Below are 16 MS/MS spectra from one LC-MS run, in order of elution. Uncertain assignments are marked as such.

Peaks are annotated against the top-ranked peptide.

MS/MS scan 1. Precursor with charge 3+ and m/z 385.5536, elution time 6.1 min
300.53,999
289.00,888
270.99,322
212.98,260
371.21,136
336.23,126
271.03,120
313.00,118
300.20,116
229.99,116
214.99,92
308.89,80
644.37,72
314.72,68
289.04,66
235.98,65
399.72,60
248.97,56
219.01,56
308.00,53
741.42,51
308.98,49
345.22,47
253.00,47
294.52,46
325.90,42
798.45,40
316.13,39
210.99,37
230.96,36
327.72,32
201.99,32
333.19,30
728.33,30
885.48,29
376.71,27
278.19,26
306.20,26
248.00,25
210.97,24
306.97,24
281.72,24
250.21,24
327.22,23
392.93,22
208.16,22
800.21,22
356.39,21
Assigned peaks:
- 208.16: y2 +GK[Label:2H(4)]
- 345.22: y3 +H
- 644.37: y6 +GLE
- 741.42: y7 +P
- 371.21: y7 2+
- 798.45: y8 +G
- 399.72: y8 2+
- 885.48: y9 +S
Peptide call: VVASGPGLEHGK[Label:2H(4)] (prob. 80%)
Observed mass: 1153.639 Da

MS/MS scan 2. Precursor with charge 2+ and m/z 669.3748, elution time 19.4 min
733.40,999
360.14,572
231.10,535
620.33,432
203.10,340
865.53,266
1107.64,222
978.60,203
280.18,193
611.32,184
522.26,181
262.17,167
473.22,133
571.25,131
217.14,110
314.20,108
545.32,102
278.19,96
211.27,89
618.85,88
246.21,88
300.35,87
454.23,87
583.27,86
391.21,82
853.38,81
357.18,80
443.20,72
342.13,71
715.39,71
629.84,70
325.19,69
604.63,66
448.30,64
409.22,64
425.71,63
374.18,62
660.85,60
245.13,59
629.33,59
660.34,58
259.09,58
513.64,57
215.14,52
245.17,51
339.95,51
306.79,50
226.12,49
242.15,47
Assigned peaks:
- 280.18: y2 +EK[Label:2H(4)]
- 409.22: y3 +E
- 733.40: y6 +PQV
- 865.53: y7 +K[Label:2H(4)]
- 978.60: y8 +L
- 1107.64: y9 +E
- 618.85: y10 2+ +E
- 231.10: b2 +TE
- 360.14: b3 +E
- 473.22: b4 +L
- 262.17: y2-H2O
- 391.21: y3-H2O
- 715.39: y6-H2O
- 545.32: y9-H2O 2+
- 342.13: b3-H2O
- 203.10: a2
- 226.12: int(PQ)
- 246.21: int(LK[Label:2H(4)])
- 259.09: int(EE)
- 325.19: int(PQV)
- 357.18: int(QVE)
- 454.23: int(PQVE)
Peptide call: TEELK[Label:2H(4)]PQVEEK[Label:2H(4)] (prob. 99%)
Matched intensity: 64%
Observed mass: 1336.735 Da

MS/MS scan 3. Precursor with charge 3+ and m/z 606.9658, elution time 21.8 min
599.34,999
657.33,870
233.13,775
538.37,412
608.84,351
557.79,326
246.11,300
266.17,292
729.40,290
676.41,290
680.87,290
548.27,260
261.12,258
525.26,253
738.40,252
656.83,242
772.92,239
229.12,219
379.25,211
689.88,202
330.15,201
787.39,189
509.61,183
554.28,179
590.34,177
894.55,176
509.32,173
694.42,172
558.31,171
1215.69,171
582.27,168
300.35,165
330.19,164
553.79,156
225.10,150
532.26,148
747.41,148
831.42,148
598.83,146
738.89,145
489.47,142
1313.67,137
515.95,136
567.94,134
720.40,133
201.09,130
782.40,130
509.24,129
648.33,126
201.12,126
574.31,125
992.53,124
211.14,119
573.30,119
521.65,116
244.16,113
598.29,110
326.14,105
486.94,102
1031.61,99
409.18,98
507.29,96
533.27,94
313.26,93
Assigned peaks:
- 313.26: y2 +R[Label:13C(6)]K[Label:2H(4)]
- 538.37: y4 +PQ
- 992.53: y8
- 1313.67: y11 +PSH
- 657.33: y11 2+
- 787.39: y13 2+ +PY
- 554.28: y14 3+ +S
- 246.11: b3 +SAS
- 694.42: y6-H3PO4
- 894.55: y8-H3PO4
- 1215.69: y11-H3PO4
- 648.33: y11-H2O 2+
- 689.88: y12-H3PO4 2+
- 738.40: y13-H3PO4 2+
- 574.31: p-H3PO4 3+
- 409.18: int(PSHS)
Peptide call: SASPYPSHSLSS[Phospho]PQR[Label:13C(6)]K[Label:2H(4)] (prob. 80%); else SASPYPSHSLS[Phospho]SPQR[Label:13C(6)]K[Label:2H(4)] (prob. 10%)
Observed mass: 1817.876 Da

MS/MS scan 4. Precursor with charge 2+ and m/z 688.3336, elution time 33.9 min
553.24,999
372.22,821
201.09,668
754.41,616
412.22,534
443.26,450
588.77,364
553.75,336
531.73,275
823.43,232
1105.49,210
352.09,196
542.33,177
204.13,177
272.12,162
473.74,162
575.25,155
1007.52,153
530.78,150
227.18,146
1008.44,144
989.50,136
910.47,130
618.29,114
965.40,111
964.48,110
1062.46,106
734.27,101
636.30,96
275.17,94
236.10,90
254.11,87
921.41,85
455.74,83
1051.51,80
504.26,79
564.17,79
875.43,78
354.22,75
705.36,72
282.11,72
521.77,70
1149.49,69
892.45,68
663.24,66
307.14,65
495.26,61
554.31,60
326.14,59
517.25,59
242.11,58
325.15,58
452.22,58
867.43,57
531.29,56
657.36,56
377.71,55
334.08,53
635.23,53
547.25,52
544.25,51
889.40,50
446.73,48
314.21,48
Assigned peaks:
- 965.40: y9
- 1062.46: y10 +P
- 531.73: y10 2+
- 1149.49: y11 +S
- 575.25: y11 2+
- 227.18: b2 +II
- 314.21: b3 +S
- 867.43: y9-H3PO4
- 964.48: y10-H3PO4
- 1051.51: y11-H3PO4
Peptide call: IISPGSST[Phospho]PSSTR[Label:13C(6)] (prob. 25%); else IISPGSS[Phospho]TPSSTR[Label:13C(6)] (prob. 10%); else IISPGSSTPS[Phospho]STR[Label:13C(6)] (prob. 5%)
Observed mass: 1374.653 Da

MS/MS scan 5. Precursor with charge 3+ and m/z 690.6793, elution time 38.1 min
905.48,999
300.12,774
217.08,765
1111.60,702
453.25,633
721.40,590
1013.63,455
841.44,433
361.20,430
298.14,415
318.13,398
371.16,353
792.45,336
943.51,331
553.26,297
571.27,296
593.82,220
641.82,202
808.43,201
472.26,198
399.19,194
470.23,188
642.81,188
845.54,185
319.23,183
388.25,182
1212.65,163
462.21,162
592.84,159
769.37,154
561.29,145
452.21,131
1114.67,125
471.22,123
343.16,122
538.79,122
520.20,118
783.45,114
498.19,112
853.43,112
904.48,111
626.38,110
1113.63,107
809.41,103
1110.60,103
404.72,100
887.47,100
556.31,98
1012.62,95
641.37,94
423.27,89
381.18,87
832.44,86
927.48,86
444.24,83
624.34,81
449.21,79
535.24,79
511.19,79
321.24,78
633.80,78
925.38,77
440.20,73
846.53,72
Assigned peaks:
- 319.23: y3 +PAK[Label:2H(4)]
- 943.51: y8
- 472.26: y8 2+
- 1111.60: y10 +PA
- 556.31: y10 2+
- 1212.65: y11 +T
- 841.44: y16 2+
- 927.48: y18 2+ +TA
- 217.08: b2 +SE
- 318.13: b3 +T
- 388.25: y4-H3PO4
- 423.27: y8-H3PO4 2+
- 1013.63: y10-H3PO4
- 1114.67: y11-H3PO4
- 792.45: y16-H3PO4 2+
- 832.44: y16-H2O 2+
- 300.12: b3-H2O
- 371.16: b4-H2O
- 298.14: int(PAE)
- 399.19: int(ETAP)
- 470.23: int(PAETA)
- 571.27: int(PAETAT)
- 626.38: int(PAPVEK[Label:2H(4)])
Peptide call: SETAPAETATPAPVEK[Label:2H(4)]S[Phospho]PAK[Label:2H(4)] (prob. 90%)
Matched intensity: 49%
Observed mass: 2069.016 Da

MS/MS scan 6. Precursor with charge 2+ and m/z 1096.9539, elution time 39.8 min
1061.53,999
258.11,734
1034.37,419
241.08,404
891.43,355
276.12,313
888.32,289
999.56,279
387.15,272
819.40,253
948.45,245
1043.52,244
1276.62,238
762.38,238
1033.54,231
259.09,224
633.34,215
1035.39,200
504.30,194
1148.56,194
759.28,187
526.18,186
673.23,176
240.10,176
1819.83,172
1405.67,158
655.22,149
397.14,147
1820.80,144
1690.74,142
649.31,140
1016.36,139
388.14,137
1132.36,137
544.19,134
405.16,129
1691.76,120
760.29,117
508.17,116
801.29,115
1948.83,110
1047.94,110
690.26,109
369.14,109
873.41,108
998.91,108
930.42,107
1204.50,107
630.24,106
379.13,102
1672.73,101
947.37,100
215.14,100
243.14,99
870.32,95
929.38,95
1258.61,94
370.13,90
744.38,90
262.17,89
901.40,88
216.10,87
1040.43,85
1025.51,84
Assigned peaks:
- 276.12: y2 +EQ
- 405.16: y3 +E
- 243.14: b2 +LE
- 504.30: b4 +K[Label:2H(4)]E
- 633.34: b5 +E
- 762.38: b6 +E
- 891.43: b7 +E
- 948.45: b8 +G
- 1061.53: b9 +I
- 1148.56: b10 +S
- 1276.62: b11 +Q
- 1405.67: b12 +E
- 258.11: y2-H2O
- 259.09: y2-NH3
- 387.15: y3-H2O
- 388.14: y3-NH3
- 690.26: y6-H3PO4
- 947.37: y8-H3PO4
- 1204.50: y11-H3PO4
- 744.38: b6-H2O
- 873.41: b7-H2O
- 1043.52: b9-H2O
- 1258.61: b11-H2O
- 1948.83: b17-H3PO4
- 215.14: a2
- 1033.54: a9
- 216.10: int(SQ)
- 262.17: int(EK[Label:2H(4)])
Peptide call: LEK[Label:2H(4)]EEEEGISQES[Phospho]SEEEQ (prob. 75%); else LEK[Label:2H(4)]EEEEGISQESS[Phospho]EEEQ (prob. 25%)
Observed mass: 2191.893 Da

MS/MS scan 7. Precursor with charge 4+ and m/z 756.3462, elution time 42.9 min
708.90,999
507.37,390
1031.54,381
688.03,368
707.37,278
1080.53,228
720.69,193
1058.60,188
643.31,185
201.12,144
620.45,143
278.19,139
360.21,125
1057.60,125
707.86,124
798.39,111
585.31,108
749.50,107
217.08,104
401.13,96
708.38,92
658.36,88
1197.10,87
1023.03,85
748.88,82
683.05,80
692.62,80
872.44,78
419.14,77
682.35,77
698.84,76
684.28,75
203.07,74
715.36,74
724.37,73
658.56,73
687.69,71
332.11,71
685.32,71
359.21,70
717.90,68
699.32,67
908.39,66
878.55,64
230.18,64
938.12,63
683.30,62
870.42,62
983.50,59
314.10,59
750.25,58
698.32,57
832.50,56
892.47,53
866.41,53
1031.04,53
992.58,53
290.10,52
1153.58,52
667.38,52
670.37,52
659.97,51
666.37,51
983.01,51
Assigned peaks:
- 278.19: y2 +PR[Label:13C(6)]
- 507.37: y4 +PK[Label:2H(4)]
- 620.45: y5 +L
- 749.50: y6 +E
- 878.55: y7 +E
- 992.58: y8 +N
- 1080.53: y18 2+
- 720.69: y18 3+
- 201.12: b2 +IS
- 983.01: y17-H3PO4 2+
- 1031.54: y18-H3PO4 2+
- 1153.58: y20-H3PO4 2+
- 1197.10: y21-H3PO4 2+
- 290.10: int(SDS)
- 314.10: int(DSE-H2O)
- 332.11: int(DSE)
- 419.14: int(SDSE)
- 670.37: int(PPR[Label:13C(6)]NQA)
Peptide call: ISDSESEDPPR[Label:13C(6)]NQAS[Phospho]DSENEELPK[Label:2H(4)]PR[Label:13C(6)] (prob. 60%); else ISDSESEDPPR[Label:13C(6)]NQASDS[Phospho]ENEELPK[Label:2H(4)]PR[Label:13C(6)] (prob. 30%)
Observed mass: 3021.356 Da

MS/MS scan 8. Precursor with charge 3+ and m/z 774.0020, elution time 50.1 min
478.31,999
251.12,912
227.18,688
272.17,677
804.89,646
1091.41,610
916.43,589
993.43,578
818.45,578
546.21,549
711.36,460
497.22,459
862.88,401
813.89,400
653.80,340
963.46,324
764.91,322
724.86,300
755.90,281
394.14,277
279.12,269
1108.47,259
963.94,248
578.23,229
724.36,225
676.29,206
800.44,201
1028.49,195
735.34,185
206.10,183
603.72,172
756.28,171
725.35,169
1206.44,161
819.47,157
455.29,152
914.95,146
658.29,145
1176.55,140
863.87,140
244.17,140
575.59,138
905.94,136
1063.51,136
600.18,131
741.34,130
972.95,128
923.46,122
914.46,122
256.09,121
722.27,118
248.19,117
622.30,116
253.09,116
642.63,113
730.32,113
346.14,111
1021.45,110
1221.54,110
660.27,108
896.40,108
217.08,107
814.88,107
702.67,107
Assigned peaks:
- 478.31: y4
- 916.43: y8
- 862.88: y15 2+
- 963.94: y17 2+ +TT
- 1021.45: y18 2+ +D
- 730.32: y19 3+ +F
- 279.12: b2 +MF
- 394.14: b3 +D
- 818.45: y8-H3PO4
- 813.89: y15-H3PO4 2+
- 914.95: y17-H3PO4 2+
- 578.23: b5-H2O
- 653.80: b12-H3PO4 2+
- 251.12: a2
- 741.34: p-H3PO4 3+
Peptide call: MFDTTPHSGR[Label:13C(6)]ST[Phospho]PSSS[Phospho]PSLR[Label:13C(6)] (prob. 40%); else MFDTTPHS[Phospho]GR[Label:13C(6)]STPSSS[Phospho]PSLR[Label:13C(6)] (prob. 15%); else MFDTTPHSGR[Label:13C(6)]S[Phospho]TPSSS[Phospho]PSLR[Label:13C(6)] (prob. 10%); else MFDTTPHSGR[Label:13C(6)]ST[Phospho]PSS[Phospho]SPSLR[Label:13C(6)] (prob. 10%)
Observed mass: 2318.984 Da

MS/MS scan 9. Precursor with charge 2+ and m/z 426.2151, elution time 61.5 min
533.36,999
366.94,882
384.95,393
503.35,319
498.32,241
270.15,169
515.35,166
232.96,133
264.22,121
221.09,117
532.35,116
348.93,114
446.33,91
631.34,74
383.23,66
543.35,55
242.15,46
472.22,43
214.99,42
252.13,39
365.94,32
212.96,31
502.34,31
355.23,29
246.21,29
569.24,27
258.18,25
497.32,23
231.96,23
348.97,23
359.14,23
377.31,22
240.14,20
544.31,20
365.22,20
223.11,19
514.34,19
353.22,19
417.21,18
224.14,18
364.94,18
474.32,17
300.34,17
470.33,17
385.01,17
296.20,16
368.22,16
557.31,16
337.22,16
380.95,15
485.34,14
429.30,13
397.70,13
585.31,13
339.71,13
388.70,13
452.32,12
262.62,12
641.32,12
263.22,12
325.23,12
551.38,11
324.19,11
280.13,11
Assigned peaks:
- 264.22: y2 +LK[Label:2H(4)]
- 377.31: y3 +L
- 631.34: y5 +SS[Phospho]
- 397.70: y6 2+ +Y
- 221.09: b2 +GY
- 246.21: y2-H2O
- 446.33: y4-H3PO4
- 533.36: y5-H3PO4
- 388.70: y6-H2O 2+
- 280.13: a3
- 417.21: p-H2O 2+
Peptide call: GYSS[Phospho]LLK[Label:2H(4)] (prob. 85%); else GYS[Phospho]SLLK[Label:2H(4)] (prob. 15%)
Matched intensity: 30%
Observed mass: 850.416 Da

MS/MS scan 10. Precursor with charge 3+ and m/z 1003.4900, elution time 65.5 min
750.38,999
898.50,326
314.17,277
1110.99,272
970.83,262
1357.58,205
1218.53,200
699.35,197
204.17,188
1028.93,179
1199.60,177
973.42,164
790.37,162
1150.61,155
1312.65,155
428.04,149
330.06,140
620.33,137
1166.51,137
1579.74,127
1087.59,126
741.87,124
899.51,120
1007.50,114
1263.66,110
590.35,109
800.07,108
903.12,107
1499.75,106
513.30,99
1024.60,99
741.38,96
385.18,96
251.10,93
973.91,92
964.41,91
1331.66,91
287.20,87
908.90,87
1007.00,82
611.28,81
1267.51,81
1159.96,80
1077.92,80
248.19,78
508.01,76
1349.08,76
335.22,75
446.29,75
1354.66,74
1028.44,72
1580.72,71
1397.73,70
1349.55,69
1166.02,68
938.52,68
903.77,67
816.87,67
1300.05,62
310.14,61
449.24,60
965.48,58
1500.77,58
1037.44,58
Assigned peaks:
- 248.19: y2 +PK[Label:2H(4)]
- 898.50: y10
- 1199.60: y24 2+
- 1312.65: y26 2+ +PE
- 204.17: b2 +AK[Label:2H(4)]
- 385.18: b3 +T[Phospho]
- 611.28: b5 +PE
- 1150.61: y24-H3PO4 2+
- 1263.66: y26-H3PO4 2+
- 287.20: b3-H3PO4
- 513.30: b5-H3PO4
- 1007.00: b19-H3PO4 2+
- 970.83: p-H3PO4 3+
- 1007.50: b19-H3PO4 2+ M+1
Peptide call: AK[Label:2H(4)]T[Phospho]PEPGAQQSGFPTLSR[Label:13C(6)]S[Phospho]PPGPAGSSPK[Label:2H(4)] (prob. 35%); else AK[Label:2H(4)]T[Phospho]PEPGAQQS[Phospho]GFPTLSR[Label:13C(6)]SPPGPAGSSPK[Label:2H(4)] (prob. 10%); else AK[Label:2H(4)]T[Phospho]PEPGAQQSGFPTLS[Phospho]R[Label:13C(6)]SPPGPAGSSPK[Label:2H(4)] (prob. 10%)
Observed mass: 3007.448 Da

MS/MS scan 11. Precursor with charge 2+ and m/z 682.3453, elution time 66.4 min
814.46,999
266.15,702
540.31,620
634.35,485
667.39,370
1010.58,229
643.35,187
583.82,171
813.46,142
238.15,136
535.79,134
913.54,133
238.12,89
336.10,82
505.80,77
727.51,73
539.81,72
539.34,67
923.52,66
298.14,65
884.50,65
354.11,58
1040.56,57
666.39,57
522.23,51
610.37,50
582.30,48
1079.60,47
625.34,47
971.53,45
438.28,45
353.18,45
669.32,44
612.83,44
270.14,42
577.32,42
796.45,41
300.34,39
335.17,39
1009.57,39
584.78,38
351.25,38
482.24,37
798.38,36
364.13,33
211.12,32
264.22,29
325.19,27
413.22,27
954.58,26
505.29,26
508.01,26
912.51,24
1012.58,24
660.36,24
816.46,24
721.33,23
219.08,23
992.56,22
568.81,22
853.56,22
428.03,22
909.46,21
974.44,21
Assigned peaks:
- 264.22: y2 +IK[Label:2H(4)]
- 351.25: y3 +S
- 438.28: y4 +S
- 539.34: y5 +T
- 610.37: y6 +A
- 667.39: y7 +G
- 814.46: y8 +F
- 913.54: y9 +V
- 1010.58: y10 +P
- 505.80: y10 2+
- 354.11: b3 +VSS[Phospho]
- 325.19: y7-H2O 2+
- 796.45: y8-H2O
- 992.56: y10-H2O
- 1079.60: y11-H3PO4
- 540.31: y11-H3PO4 2+
- 583.82: y12-H3PO4 2+
- 336.10: b3-H2O
- 353.18: b4-H3PO4
- 364.13: int(S[Phospho]PV)
Peptide call: VSS[Phospho]PVFGATSSIK[Label:2H(4)] (prob. 98%)
Matched intensity: 49%
Observed mass: 1362.676 Da

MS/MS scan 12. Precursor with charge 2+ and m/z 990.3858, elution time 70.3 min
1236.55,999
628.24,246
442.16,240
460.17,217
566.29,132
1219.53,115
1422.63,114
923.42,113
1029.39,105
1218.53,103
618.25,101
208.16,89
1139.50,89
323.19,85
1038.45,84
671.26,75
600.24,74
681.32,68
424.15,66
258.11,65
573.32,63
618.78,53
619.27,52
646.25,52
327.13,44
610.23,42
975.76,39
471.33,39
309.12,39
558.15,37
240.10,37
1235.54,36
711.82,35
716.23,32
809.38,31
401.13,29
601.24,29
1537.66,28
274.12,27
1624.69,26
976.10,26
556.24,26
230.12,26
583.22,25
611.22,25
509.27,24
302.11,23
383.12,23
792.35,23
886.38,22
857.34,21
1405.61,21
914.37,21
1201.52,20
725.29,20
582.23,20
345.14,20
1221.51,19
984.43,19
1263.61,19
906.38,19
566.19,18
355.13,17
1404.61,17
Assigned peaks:
- 208.16: y2 +GK[Label:2H(4)]
- 323.19: y3 +D
- 509.27: y4 +W
- 566.29: y5 +G
- 681.32: y6 +D
- 809.38: y7 +Q
- 923.42: y8 +N
- 1038.45: y9 +D
- 1139.50: y10 +T
- 1236.55: y11 +P
- 618.78: y11 2+
- 1422.63: y12 +W
- 711.82: y12 2+
- 1537.66: y13 +D
- 1624.69: y14 +S
- 558.15: b5
- 792.35: y7-NH3
- 906.38: y8-NH3
- 1218.53: y11-H2O
- 1219.53: y11-NH3
- 1404.61: y12-H2O
- 1405.61: y12-NH3
- 258.11: b3-H3PO4
- 345.14: b4-H3PO4
- 460.17: b5-H3PO4
- 646.25: b6-H3PO4
- 274.12: int(DW-CO)
- 302.11: int(DW)
- 556.24: int(PTDNQ)
- 671.26: int(PTDNQD)
Peptide call: SS[Phospho]TSDWPTDNQDGWDGK[Label:2H(4)] (prob. 40%); else S[Phospho]STSDWPTDNQDGWDGK[Label:2H(4)] (prob. 35%); else SST[Phospho]SDWPTDNQDGWDGK[Label:2H(4)] (prob. 20%)
Observed mass: 1978.757 Da

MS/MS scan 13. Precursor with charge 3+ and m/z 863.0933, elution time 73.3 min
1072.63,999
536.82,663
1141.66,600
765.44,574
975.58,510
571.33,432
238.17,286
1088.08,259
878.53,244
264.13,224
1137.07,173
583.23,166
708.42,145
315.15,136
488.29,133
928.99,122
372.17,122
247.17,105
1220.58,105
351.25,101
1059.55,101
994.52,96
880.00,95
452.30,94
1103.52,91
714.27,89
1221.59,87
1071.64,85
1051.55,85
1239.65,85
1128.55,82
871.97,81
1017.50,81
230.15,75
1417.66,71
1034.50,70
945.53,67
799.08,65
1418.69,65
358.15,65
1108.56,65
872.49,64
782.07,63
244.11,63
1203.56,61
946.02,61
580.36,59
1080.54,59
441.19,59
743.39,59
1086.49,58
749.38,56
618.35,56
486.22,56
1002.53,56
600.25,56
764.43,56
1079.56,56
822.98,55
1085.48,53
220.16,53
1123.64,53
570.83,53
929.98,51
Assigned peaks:
- 238.17: y2 +SK[Label:2H(4)]
- 351.25: y3 +I
- 452.30: y4 +T
- 580.36: y5 +Q
- 708.42: y7 +GA
- 765.44: y8 +G
- 878.53: y9 +L
- 975.58: y10 +P
- 488.29: y10 2+
- 1072.63: y11 +P
- 536.82: y11 2+
- 1239.65: y12 +S[Phospho]
- 743.39: y14 2+ +NK[Label:2H(4)]
- 871.97: y17 2+ +SGL
- 928.99: y18 2+ +N
- 994.52: y19 2+ +M
- 1051.55: y20 2+ +N
- 1108.56: y21 2+ +N
- 1137.07: y22 2+ +G
- 315.15: b3 +GAW
- 372.17: b4 +G
- 600.25: b6 +NN
- 220.16: y2-H2O
- 1141.66: y12-H3PO4
- 571.33: y12-H3PO4 2+
- 822.98: y17-H3PO4 2+
- 880.00: y18-H3PO4 2+
- 945.53: y19-H3PO4 2+
- 1088.08: y22-H3PO4 2+
- 1128.55: y22-NH3 2+
- 583.23: b6-NH3
- 714.27: b7-NH3
- 1417.66: b14-H3PO4
- 244.11: int(WG)
- 247.17: int(NK[Label:2H(4)])
- 358.15: int(WGN)
Peptide call: GAWGNNMNSGLNK[Label:2H(4)]S[Phospho]PPLGGAQTISK[Label:2H(4)] (prob. 90%); else GAWGNNMNS[Phospho]GLNK[Label:2H(4)]SPPLGGAQTISK[Label:2H(4)] (prob. 10%)
Matched intensity: 78%
Observed mass: 2586.258 Da

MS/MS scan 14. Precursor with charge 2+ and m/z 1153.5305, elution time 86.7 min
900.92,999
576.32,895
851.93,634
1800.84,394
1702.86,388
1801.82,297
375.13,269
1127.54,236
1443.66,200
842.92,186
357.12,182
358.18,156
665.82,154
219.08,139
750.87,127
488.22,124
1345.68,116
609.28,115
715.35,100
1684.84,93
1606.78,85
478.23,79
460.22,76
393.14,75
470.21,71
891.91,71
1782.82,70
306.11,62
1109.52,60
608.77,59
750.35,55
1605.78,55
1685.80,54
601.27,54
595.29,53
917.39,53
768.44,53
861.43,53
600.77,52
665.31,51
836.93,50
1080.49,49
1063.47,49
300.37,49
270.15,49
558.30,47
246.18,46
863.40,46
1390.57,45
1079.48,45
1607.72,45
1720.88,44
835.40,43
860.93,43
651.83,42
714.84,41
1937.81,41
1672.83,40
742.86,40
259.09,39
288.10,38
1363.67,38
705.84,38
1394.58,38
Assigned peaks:
- 576.32: y6
- 917.39: y9 +SSS[Phospho]
- 1443.66: y15
- 1800.84: y18 +PPY
- 900.92: y18 2+
- 219.08: b2 +SM
- 306.11: b3 +S
- 393.14: b4 +S
- 863.40: b8
- 1345.68: y15-H3PO4
- 1702.86: y18-H3PO4
- 1782.82: y18-H2O
- 851.93: y18-H3PO4 2+
- 891.91: y18-H2O 2+
- 288.10: b3-H2O
- 375.13: b4-H2O
- 488.22: b5-H2O
- 835.40: a8
- 358.18: int(PPY)
Peptide call: SMSSIPPYPASSLASSS[Phospho]PPGSGR[Label:13C(6)] (prob. 60%); else SMSSIPPYPASSLAS[Phospho]SSPPGSGR[Label:13C(6)] (prob. 20%); else SMSSIPPYPASSLASS[Phospho]SPPGSGR[Label:13C(6)] (prob. 10%)
Observed mass: 2305.046 Da

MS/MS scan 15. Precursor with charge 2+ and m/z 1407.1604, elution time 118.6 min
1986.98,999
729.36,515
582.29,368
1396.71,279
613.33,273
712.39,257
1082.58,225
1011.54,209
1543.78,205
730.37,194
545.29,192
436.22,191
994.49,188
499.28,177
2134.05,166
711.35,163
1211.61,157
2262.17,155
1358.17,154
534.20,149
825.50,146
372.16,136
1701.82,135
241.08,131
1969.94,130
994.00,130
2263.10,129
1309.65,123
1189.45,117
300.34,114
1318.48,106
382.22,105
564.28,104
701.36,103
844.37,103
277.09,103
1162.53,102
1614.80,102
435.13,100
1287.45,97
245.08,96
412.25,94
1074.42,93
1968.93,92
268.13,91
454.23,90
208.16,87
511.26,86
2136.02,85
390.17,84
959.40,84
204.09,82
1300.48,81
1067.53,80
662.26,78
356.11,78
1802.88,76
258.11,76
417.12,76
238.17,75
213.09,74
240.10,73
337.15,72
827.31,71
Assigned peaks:
- 208.16: y2 +GK[Label:2H(4)]
- 412.25: y4 +GF
- 499.28: y5 +S
- 613.33: y6 +N
- 712.39: y7 +V
- 1011.54: y10 +GEI
- 1082.58: y11 +A
- 1396.71: y14 +GQE
- 1543.78: y15 +F
- 1614.80: y16 +A
- 1701.82: y17 +S
- 1802.88: y18 +T
- 1986.98: y20 +PS
- 994.00: y20 2+
- 2134.05: y21 +F
- 1067.53: y21 2+
- 1969.94: y20-NH3
- 268.13: b3-H3PO4
- 435.13: b4-H2O
- 454.23: b5-H3PO4
- 534.20: b5-H2O
- 511.26: b6-H3PO4
- 582.29: b7-H3PO4
- 662.26: b7-H2O
- 729.36: b8-H3PO4
- 1358.17: p-H3PO4 2+
- 240.10: int(QE-H2O)
- 258.11: int(QE)
- 994.49: y20 2+ M+1
Peptide call: S[Phospho]PTSVGAFPSTSAFGQEAGEIVNSGFGK[Label:2H(4)] (prob. 85%); else SPT[Phospho]SVGAFPSTSAFGQEAGEIVNSGFGK[Label:2H(4)] (prob. 5%); else SPTS[Phospho]VGAFPSTSAFGQEAGEIVNSGFGK[Label:2H(4)] (prob. 5%)
Matched intensity: 59%
Observed mass: 2812.306 Da

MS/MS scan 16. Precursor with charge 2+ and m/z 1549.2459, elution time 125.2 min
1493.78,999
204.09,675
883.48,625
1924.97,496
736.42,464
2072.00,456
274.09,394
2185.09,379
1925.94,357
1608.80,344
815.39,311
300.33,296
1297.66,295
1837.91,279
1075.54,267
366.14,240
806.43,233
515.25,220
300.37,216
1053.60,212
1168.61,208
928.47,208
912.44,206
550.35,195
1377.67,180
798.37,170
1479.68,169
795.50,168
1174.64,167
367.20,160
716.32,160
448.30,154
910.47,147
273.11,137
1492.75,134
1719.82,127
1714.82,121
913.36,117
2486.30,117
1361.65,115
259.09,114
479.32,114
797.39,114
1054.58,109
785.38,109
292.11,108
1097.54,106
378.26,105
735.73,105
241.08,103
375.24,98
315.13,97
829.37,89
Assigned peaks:
- 378.26: y3 +NLK[Label:2H(4)]
- 479.32: y4 +T
- 550.35: y5 +A
- 736.42: y7 +GE
- 883.48: y8 +F
- 1053.60: y10 +AV
- 1168.61: y11 +D
- 1297.66: y12 +E
- 1493.78: y14 +PV
- 1608.80: y15 +D
- 1837.91: y17 +TQ
- 1924.97: y18 +S
- 2072.00: y19 +F
- 2185.09: y20 +L
- 913.36: b9
- 1719.82: y16-NH3
- 910.47: y17-H2O 2+
- 315.13: b4-H2O
- 515.25: b6-H3PO4
- 716.32: b8-H3PO4
- 815.39: b9-H3PO4
- 928.47: b10-H3PO4
- 1075.54: b11-H3PO4
Peptide call: SSTGS[Phospho]ISNVLFSTQDPVEDAVFGEATNLK[Label:2H(4)] (prob. 25%); else SSTGSIS[Phospho]NVLFSTQDPVEDAVFGEATNLK[Label:2H(4)] (prob. 25%); else S[Phospho]STGSISNVLFSTQDPVEDAVFGEATNLK[Label:2H(4)] (prob. 20%); else SS[Phospho]TGSISNVLFSTQDPVEDAVFGEATNLK[Label:2H(4)] (prob. 10%)
Observed mass: 3096.477 Da

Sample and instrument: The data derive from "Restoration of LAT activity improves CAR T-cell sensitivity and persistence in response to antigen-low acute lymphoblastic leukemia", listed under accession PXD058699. Organism: Homo sapiens. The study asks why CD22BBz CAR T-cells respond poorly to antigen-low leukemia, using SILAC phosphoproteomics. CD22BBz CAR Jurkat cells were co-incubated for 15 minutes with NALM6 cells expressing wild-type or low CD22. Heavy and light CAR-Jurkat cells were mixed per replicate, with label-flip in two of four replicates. Experimental condition: strain: Jurkat (CD22BBz CAR clone) co-incubated with NALM6; material: cells; time: 15 min co-incubation; extract: phosphopeptides (TiO2 and Fe-NTA enrichment); fraction: high pH fraction 6. The digest was prepared with trypsin. Instrument used: Q Exactive HF-X. Fragmentation used: HCD.